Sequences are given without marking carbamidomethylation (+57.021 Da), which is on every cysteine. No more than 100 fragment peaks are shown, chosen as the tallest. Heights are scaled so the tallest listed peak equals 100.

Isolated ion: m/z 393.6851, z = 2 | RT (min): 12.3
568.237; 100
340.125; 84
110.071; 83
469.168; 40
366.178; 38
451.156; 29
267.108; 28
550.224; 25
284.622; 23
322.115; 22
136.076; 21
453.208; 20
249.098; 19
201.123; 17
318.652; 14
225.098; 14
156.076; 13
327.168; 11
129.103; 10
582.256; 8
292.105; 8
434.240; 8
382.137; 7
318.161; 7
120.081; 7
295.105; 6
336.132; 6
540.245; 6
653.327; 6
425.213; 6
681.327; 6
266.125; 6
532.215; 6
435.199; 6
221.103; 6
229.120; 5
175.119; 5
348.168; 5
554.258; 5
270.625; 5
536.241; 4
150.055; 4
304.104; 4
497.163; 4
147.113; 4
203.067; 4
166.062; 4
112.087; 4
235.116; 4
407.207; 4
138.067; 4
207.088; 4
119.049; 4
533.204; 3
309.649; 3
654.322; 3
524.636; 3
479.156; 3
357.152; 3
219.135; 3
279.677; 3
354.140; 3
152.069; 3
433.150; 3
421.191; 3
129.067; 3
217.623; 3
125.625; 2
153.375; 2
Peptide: VEHSDLS [85%]
Elemental formula: C32H51N9O14
Mass error: +0.1 ppm
Bond coverage: 5 of 6
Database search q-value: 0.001
Order taken from the database: V1-E2
Fragment matches: 110.071 -> imm. H, 201.123 -> a2+, 203.067 -> internal-SD, 207.088 -> internal-HS-H2O, 219.135 -> y2+, 225.098 -> internal-HS, 229.120 -> b2+, 249.098 -> internal-EH-H2O, 267.108 -> internal-EH, 270.625 -> y5-H2O++, 284.622 -> b5++, 322.115 -> internal-HSD-H2O, 336.132 -> internal-EHS-H2O, 340.125 -> internal-HSD, 348.168 -> b3-H2O+, 354.140 -> internal-EHS, 366.178 -> b3+, 421.191 -> y4+, 425.213 -> a4+, 435.199 -> b4-H2O+, 453.208 -> b4+, 469.168 -> internal-EHSD, 540.245 -> y5-H2O+, 550.224 -> b5-H2O+, 568.237 -> b5+, 653.327 -> a6+, 681.327 -> b6+

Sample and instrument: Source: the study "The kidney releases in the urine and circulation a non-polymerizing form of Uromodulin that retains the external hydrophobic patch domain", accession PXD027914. Organism: Homo sapiens. Experimental condition: material: urine; method: Orbitrap Exploris 480, FAIMS 3 compensation voltages, 180 min gradient. The protease here was trypsin. Method used for fragmentation: HCD.